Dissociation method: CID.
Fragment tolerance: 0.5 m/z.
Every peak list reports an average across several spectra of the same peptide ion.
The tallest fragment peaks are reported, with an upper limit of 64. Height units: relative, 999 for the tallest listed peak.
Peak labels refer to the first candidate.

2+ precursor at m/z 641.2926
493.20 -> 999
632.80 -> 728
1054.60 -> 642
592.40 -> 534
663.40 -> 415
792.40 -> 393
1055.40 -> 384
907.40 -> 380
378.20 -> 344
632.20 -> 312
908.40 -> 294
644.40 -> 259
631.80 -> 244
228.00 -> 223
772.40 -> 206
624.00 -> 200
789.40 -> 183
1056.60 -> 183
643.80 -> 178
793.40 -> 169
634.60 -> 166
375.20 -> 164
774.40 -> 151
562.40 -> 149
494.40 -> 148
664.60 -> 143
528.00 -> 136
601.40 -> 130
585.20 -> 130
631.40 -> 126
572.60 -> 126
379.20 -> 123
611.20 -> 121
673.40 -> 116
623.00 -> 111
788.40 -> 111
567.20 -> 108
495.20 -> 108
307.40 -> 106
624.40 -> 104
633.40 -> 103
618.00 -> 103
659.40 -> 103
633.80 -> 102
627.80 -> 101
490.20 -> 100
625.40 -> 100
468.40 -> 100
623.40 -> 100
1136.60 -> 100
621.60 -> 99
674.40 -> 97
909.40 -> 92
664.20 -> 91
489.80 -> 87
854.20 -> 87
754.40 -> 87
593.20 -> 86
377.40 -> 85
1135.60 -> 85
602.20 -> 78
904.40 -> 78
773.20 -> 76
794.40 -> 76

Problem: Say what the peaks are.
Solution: 378.20 is y3 +AC(+57.02)K, 493.20 is y4 +D, 592.40 is y5 +V, 663.40 is y6 +A, 792.40 is y7 +E, 907.40 is y8 +D, 1054.60 is y9 +F, 375.20 is b3 +LNF, 490.20 is b4 +D, 789.40 is b7 +EAV, 904.40 is b8 +D, 1135.60 is b10 +AC(+57.02), 774.40 is y7-H2O, 673.40 is b6-NH3, 772.40 is b7-NH3, 632.20 is p-H2O++, 379.20 is y3 iso1, 494.40 is y4 iso1, 793.40 is y7 iso1, 1055.40 is y9 iso1

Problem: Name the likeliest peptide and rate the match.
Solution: {"LNFDEAVDAC(+57.02)K": "firm"}

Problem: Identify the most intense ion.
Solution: Assignment for m/z 493.20: y4, i.e. the last 4 residues (DACK), charge 1+.

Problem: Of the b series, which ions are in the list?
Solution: b3, b4, b7, b8 and b10.

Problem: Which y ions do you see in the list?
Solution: y3, y4, y5, y6, y7, y8 and y9.

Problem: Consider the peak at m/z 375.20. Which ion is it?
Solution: mz=375.20; ion=b3; description=the first 3 residues (LNF), charge 1+